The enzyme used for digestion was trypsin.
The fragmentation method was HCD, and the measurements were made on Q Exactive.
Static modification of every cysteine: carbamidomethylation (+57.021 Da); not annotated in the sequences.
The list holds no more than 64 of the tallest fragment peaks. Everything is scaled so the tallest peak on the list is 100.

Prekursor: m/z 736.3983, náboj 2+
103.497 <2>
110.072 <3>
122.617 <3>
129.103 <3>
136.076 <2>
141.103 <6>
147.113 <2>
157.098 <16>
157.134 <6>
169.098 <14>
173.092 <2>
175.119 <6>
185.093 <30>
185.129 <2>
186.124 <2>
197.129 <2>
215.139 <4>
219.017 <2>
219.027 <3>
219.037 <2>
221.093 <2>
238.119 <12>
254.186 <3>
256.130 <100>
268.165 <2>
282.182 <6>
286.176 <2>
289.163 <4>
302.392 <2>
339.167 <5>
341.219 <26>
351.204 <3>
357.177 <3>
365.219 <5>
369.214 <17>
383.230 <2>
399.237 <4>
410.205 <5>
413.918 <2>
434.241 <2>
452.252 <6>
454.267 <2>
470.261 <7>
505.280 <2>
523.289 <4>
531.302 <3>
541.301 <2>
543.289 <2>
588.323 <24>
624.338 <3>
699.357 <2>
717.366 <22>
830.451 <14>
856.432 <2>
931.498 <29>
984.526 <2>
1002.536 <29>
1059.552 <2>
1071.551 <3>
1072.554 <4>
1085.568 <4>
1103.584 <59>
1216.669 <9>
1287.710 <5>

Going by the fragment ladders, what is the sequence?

The neutral mass of the precursor (m/z 736.3983, 2+) is 1470.782 Da.

The y series is read from the C-terminus and starts from water plus a proton (19.018):
y1 175.119: +156.101 = R
y2 289.163: +114.044 = N
y? 531.302: +242.139 = possibly E + L/I, or K + N
y? 588.323: +57.021 = G
y? 717.366: +129.043 = E
y? 830.451: +113.085 = L/I
y? 931.498: +101.047 = T
y? 1002.536: +71.038 = A
y? 1103.584: +101.048 = T
y? 1216.669: +113.085 = L/I
y? 1287.710: +71.041 = A
Step from the last y ion to MH+: 184.08 = possibly P + S

b series | from N-terminus | start H+ (1.007):
b2 185.093: +184.086 = possibly P + S
b3 256.130: +71.037 = A
b4 369.214: +113.084 = L/I
b5 470.261: +101.047 = T
b6 541.301: +71.040 = A

These steps get as far as {184.086}ALTATLEG{242.139}NR, leaving the gaps open. Read L as L or I.

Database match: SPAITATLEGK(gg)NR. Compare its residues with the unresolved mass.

Gap 184.086 -> SP (184.085)
Gap 242.139 -> K(gg) (242.138)
The whole peptide comes to 1470.779 Da, against 1470.782 measured.

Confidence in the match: 99%
Fragment annotation: int. PA-CO 141.103, a2 157.098, int. AI-CO 157.134, int. PA 169.098, int. TA 173.092, y1 175.119, b2 185.093, int. AI 185.129, int. IT-H2O 197.129, int. IT 215.139, b3-H2O 238.119, b3 256.130, int. AIT-H2O 268.165, int. PAI 282.182, int. AIT 286.176, y2 289.163, a4 341.219, b4-H2O 351.204, b4 369.214, int. PAIT 383.230, b5-H2O 452.252, int. PAITA 454.267, b5 470.261, b6-H2O 523.289, y3 531.302, b6 541.301, y9-H2O++ 543.289, y4 588.323, b7-H2O 624.338, y5-H2O 699.357, y5 717.366, y6 830.451, y7 931.498, y8-H2O 984.526, y8 1002.536, y9-H2O 1085.568, y9 1103.584, y10 1216.669, y11 1287.710